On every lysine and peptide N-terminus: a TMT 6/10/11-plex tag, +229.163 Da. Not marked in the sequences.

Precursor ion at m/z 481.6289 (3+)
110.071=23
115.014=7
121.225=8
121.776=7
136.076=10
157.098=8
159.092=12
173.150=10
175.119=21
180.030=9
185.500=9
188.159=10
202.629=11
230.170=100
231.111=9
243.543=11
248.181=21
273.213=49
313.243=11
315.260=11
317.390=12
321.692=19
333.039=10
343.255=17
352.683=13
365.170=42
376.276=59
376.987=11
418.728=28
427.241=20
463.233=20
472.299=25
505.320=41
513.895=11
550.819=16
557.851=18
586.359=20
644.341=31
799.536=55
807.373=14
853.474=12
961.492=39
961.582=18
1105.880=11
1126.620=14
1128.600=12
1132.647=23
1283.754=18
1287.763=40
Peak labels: 175.12 -> y1 +R | 799.54 -> y5 | 550.82 -> y8(2+) +EGD | 343.26 -> b1 +I | 472.30 -> b2 +E | 644.34 -> b4 +GD | 557.85 -> b6(2+) +LK | 586.36 -> b7(2+) +G | 315.26 -> a1 | 230.17 -> whole tag
Match: IEGDLKGPR [0.98]
Chemical formula: C58[13C]8H113N15[15N]2O18
Theoretical neutral mass: 1441.8659 Da
Mass error: -0.7 ppm
Intensity explained: 31%
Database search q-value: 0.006
Protein match: AHNAK nucleoprotein (AHNAK, A0A8C0MJ24)
Organism: Canis lupus
Neutral mass: 1441.865 Da
Residues the ladder does not order: G3-D4, L5-K6

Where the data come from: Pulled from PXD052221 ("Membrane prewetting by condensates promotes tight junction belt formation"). Sample organism: Canis lupus familiaris. Time-resolved APEX2 proximity proteomics of ZO-1 in MDCK-II cells after a calcium switch, to follow how tight junction composition changes during belt assembly. Samples are compared with the calcium-depleted state (time zero) using TMT10plex labelling. Experimental condition: strain: MDCK-II. The digesting enzyme was trypsin. MS used: Orbitrap Fusion Lumos.